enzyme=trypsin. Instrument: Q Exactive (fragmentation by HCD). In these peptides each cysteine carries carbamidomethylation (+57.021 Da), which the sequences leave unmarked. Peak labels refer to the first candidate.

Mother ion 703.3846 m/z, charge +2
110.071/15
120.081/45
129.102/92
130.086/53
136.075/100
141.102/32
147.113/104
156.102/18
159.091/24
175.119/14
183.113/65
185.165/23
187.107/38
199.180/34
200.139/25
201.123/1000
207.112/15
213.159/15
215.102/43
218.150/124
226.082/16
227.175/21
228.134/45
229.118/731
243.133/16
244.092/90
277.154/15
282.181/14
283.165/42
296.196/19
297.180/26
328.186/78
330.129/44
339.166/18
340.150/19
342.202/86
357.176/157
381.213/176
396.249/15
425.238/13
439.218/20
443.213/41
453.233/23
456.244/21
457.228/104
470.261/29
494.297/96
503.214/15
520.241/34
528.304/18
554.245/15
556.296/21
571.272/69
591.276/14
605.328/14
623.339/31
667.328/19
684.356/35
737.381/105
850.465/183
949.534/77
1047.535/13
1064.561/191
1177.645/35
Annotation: 129.102 is y1-H2O, 130.086 is y1-NH3, 136.075 is immonium Y, 147.113 is y1, 185.165 is internal-VL-CO, 187.107 is internal-DV-CO, 199.180 is internal-LI-CO, 200.139 is y2-H2O, 201.123 is a2, 213.159 is internal-VL, 215.102 is internal-DV, 218.150 is y2, 226.082 is internal-NE-H2O, 227.175 is internal-LI, 228.134 is internal-LN, 229.118 is b2, 243.133 is internal-EL, 244.092 is internal-NE, 277.154 is internal-LY, 328.186 is internal-IDV, 339.166 is internal-LNE-H2O, 342.202 is b3, 357.176 is internal-LNE, 381.213 is y3, 439.218 is b4-H2O, 456.244 is internal-VLNE, 457.228 is b4, 470.261 is internal-LNEL, 494.297 is y4, 520.241 is internal-NELY, 528.304 is a5, 556.296 is b5, 605.328 is y5-H2O, 623.339 is y5, 737.381 is y6, 850.465 is y7, 949.534 is y8, 1047.535 is y9-NH3, 1064.561 is y9, 1177.645 is y10
Putative peptide: DLIDVLNELYAK [confident]
Modifications: none; Molecular formula: C64H104N14O21; Mass error: +3.3 ppm; Explained intensity: 86%; Cleavages seen: 10 of 11; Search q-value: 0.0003